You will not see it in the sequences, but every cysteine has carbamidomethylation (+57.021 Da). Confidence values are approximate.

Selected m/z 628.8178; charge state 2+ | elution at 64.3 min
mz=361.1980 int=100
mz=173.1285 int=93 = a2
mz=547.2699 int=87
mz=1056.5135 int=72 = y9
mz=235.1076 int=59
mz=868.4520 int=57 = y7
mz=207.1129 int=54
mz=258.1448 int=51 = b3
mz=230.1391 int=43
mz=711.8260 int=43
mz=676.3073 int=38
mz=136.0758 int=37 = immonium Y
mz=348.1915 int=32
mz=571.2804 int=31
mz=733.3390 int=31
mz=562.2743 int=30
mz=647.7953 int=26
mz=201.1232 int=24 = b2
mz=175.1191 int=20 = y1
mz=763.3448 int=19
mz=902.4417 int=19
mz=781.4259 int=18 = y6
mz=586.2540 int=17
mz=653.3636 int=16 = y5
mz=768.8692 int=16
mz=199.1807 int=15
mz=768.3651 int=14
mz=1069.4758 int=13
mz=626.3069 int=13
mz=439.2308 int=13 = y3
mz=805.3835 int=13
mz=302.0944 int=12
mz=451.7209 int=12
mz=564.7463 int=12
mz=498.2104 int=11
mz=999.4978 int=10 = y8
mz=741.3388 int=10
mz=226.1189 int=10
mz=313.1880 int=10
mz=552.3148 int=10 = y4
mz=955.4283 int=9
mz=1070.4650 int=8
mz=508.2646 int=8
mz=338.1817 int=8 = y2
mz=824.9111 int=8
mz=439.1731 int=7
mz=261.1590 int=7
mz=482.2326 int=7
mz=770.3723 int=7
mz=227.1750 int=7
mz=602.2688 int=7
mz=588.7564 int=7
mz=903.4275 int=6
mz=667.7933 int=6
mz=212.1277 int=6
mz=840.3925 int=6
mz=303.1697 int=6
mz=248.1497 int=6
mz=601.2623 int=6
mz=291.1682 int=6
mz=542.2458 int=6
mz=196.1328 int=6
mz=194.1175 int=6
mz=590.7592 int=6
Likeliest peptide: SLGMSQTLTYR, 99%
Modifications: none
Elemental formula: C53H89N15O18S
Precursor error: -1.6 ppm
Bonds covered: 9 of 10
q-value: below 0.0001
Organism: Liquorilactobacillus hordei
Measured neutral mass: 1255.621 Da

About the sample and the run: Conditions of this sample: organism: Liquorilactobacillus hordei; strain: TMW 1.1822; material: whole culture cells; treatment: none (single culture); time: 10 hour; medium: water kefir medium. The protease used was trypsin. Instrument: Q Exactive HF, HCD.